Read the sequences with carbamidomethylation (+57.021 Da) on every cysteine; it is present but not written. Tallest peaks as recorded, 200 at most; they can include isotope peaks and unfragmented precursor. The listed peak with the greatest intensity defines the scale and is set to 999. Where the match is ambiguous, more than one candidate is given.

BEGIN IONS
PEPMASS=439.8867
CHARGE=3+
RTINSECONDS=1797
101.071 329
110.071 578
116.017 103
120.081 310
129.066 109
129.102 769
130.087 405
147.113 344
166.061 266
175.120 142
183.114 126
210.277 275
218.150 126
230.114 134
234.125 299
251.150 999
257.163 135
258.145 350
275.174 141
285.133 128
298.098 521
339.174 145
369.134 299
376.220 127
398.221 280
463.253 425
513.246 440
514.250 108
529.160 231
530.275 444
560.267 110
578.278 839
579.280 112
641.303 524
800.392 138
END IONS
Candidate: LHFDQVDSTQK (99%)
Error: +1.7 ppm
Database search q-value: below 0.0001
Fragment matches: 101.071 = immonium Q, 110.071 = immonium H, 120.081 = immonium F, 129.102 = y1-H2O, 130.087 = y1-NH3, 147.113 = y1, 230.114 = int(TQ), 251.150 = b2, 257.163 = y2-H2O, 258.145 = y2-NH3, 275.174 = y2, 285.133 = int(HF), 339.174 = y6^2, 376.220 = y3, 398.221 = b3, 463.253 = y4, 513.246 = b4, 514.250 = b4 M+1, 560.267 = y5-H2O, 578.278 = y5, 579.280 = y5 M+1, 641.303 = b5

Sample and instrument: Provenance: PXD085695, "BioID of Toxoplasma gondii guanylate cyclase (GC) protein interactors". Sample source (organism): Toxoplasma gondii RH. Experimental condition: strain: RH; material: tachyzoites (purified from human foreskin fibroblasts); treatment: biotin 160 µM; time: 18 h; medium: D10 medium on human foreskin fibroblasts; extract: streptavidin pull-down of biotinylated proteins, on-bead trypsin digest. The peptides come from proteins digested with trypsin. For these measurements the instrument was Q Exactive.